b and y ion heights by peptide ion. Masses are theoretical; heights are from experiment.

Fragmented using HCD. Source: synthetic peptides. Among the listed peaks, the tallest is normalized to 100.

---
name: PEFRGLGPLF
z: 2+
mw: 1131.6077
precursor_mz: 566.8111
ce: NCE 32
moz: [166.086, 227.103, 279.170, 294.150, 376.223, 379.203, 427.730, 433.245, 484.272, 530.272, 587.294, 700.378, 757.399, 759.451, 854.452, 906.520, 967.536, 1035.562]
h: [35, 9, 3, 1, 5, 27, 41, 2, 9, 4, 4, 15, 100, 3, 3, 21, 25, 19]
ann: ["y1", "b2", "y2", "b5(2+)", "y3", "b7(2+)", "b8(2+)", "y4", "b9(2+)", "b4", "b5", "b6", "b7", "y7", "b8", "y8", "b9", "y9"]

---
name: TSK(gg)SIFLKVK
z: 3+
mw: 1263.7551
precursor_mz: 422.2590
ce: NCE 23
moz: [147.113, 189.087, 244.184, 246.181, 316.174, 317.718, 374.276, 389.708, 417.776, 431.225, 487.360, 518.257, 538.845, 559.832, 582.361, 631.341, 634.429, 747.513, 778.409, 834.545]
h: [11, 20, 8, 11, 5, 43, 26, 5, 14, 7, 59, 13, 55, 6, 56, 23, 100, 7, 9, 6]
ann: ["y1", "b2", "y4(2+)", "y2", "b5(2+)", "y5(2+)", "y3", "b6(2+)", "y7(2+)", "b3", "y4", "b4", "y8(2+)", "b9(2+)", "y9(2+)", "b5", "y5", "y6", "b6", "y7"]

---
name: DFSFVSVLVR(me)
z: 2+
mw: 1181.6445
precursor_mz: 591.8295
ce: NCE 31
moz: [189.135, 263.103, 288.203, 350.135, 401.287, 497.203, 500.355, 587.388, 596.271, 686.456, 833.524, 920.556]
h: [12, 35, 7, 20, 13, 3, 14, 100, 2, 80, 41, 67]
ann: ["y1", "b2", "y2", "b3", "y3", "b4", "y4", "y5", "b5", "y6", "y7", "y8"]

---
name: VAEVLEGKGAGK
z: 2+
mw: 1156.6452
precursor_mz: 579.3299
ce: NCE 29
moz: [147.113, 171.113, 300.155, 380.222, 399.224, 429.756, 460.288, 494.277, 512.308, 517.309, 529.796, 641.350, 646.352, 759.436, 858.504, 987.547, 1058.584]
h: [10, 59, 75, 4, 22, 8, 6, 49, 8, 41, 43, 4, 59, 100, 52, 53, 16]
ann: ["y1", "b2", "b3", "y8(2+)", "b4", "y9(2+)", "y5", "y10(2+)", "b5", "y6", "y11(2+)", "b6", "y7", "y8", "y9", "y10", "y11"]

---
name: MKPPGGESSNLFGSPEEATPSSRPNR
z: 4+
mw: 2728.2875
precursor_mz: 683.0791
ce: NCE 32
moz: [175.119, 260.143, 386.215, 407.220, 447.557, 457.744, 476.567, 493.262, 549.766, 557.784, 622.305, 623.300, 649.317, 670.831, 714.347, 721.342, 742.858, 743.853, 791.707, 808.375, 813.433, 816.392, 824.058, 871.398, 872.934, 929.956, 973.472, 985.441, 1081.509, 1098.525, 1245.593, 1389.647]
h: [8, 7, 6, 4, 30, 3, 3, 14, 1, 24, 21, 3, 2, 89, 18, 1, 100, 18, 1, 3, 4, 59, 8, 3, 8, 3, 2, 15, 2, 11, 1, 2]
ann: ["y1", "b2", "y3", "y7(2+)", "y12(3+)", "y8(2+)", "y13(3+)", "y9(2+)", "b11(2+)", "y10(2+)", "y11(2+)", "b12(2+)", "y18(3+)", "y12(2+)", "y13(2+)", "y20(3+)", "y14(2+)", "b15(2+)", "y23(3+)", "b16(2+)", "y7", "y15(2+)", "y24(3+)", "b9", "y16(2+)", "y17(2+)", "y18(2+)", "b10", "y20(2+)", "b11", "b12", "b14"]

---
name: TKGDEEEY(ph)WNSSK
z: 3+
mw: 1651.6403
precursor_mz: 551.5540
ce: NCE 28
moz: [147.113, 230.150, 234.145, 311.153, 321.177, 402.198, 435.220, 531.241, 621.299, 660.284, 789.326, 864.329, 993.371, 1032.356]
h: [26, 18, 27, 7, 38, 24, 80, 24, 96, 50, 34, 100, 28, 25]
ann: ["y1", "b2", "y2", "y5(2+)", "y3", "b4", "y4", "b5", "y5", "b6", "b7", "y6", "y7", "b8"]

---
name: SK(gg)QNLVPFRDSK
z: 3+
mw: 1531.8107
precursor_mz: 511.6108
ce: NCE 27
moz: [147.113, 234.145, 286.643, 330.177, 343.185, 375.201, 392.719, 424.735, 458.236, 538.298, 572.279, 602.328, 650.344, 652.341, 685.363, 749.394, 784.431, 848.462]
h: [3, 14, 2, 4, 6, 19, 2, 3, 3, 2, 13, 11, 9, 3, 36, 100, 7, 4]
ann: ["y1", "y2", "b4(2+)", "b2", "b5(2+)", "y6(2+)", "b6(2+)", "y7(2+)", "b3", "y9(2+)", "b4", "y10(2+)", "b10(2+)", "y5", "b5", "y6", "b6", "y7"]

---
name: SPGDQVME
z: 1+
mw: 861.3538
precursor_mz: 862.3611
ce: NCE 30
moz: [185.092, 242.114, 279.101, 357.140, 485.199, 584.267, 715.308, 775.329]
h: [13, 9, 15, 45, 91, 100, 25, 23]
ann: ["b2", "b3", "y2", "b4", "b5", "b6", "b7", "y7"]

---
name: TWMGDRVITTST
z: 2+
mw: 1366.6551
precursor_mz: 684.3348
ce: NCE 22
moz: [120.066, 207.098, 288.134, 308.145, 409.193, 419.175, 476.196, 480.242, 522.277, 530.766, 540.771, 581.290, 624.806, 633.811, 747.324, 846.393, 892.473, 949.495, 959.477, 1060.524, 1080.535, 1161.572, 1248.604]
h: [12, 43, 84, 22, 34, 11, 3, 6, 6, 10, 4, 13, 18, 4, 5, 14, 5, 45, 100, 48, 88, 46, 8]
ann: ["y1", "y2", "b2", "y3", "y4", "b3", "b4", "b8(2+)", "y5", "b9(2+)", "y10(2+)", "b10(2+)", "b11(2+)", "y11(2+)", "b6", "b7", "y8", "y9", "b8", "b9", "y10", "b10", "b11"]

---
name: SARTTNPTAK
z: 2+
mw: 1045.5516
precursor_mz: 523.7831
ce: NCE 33
moz: [147.113, 159.076, 218.150, 315.178, 316.162, 364.688, 415.212, 416.250, 517.273, 631.316, 732.389, 829.416, 900.453]
h: [43, 4, 34, 5, 7, 8, 6, 15, 10, 100, 7, 31, 25]
ann: ["y1", "b2", "y2", "b3", "b6(2+)", "b7(2+)", "b8(2+)", "y4", "b5", "b6", "y7", "b8", "b9"]

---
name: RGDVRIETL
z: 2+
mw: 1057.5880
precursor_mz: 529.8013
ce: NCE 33
moz: [132.102, 214.130, 233.150, 292.667, 329.157, 349.209, 362.192, 413.730, 423.240, 428.225, 451.751, 464.254, 631.377, 730.446, 845.473, 902.494]
h: [13, 2, 23, 25, 100, 5, 2, 45, 4, 8, 2, 18, 3, 78, 4, 14]
ann: ["y1", "b2", "y2", "b5(2+)", "b3", "b6(2+)", "y3", "b7(2+)", "y7(2+)", "b4", "y8(2+)", "b8(2+)", "y5", "y6", "y7", "y8"]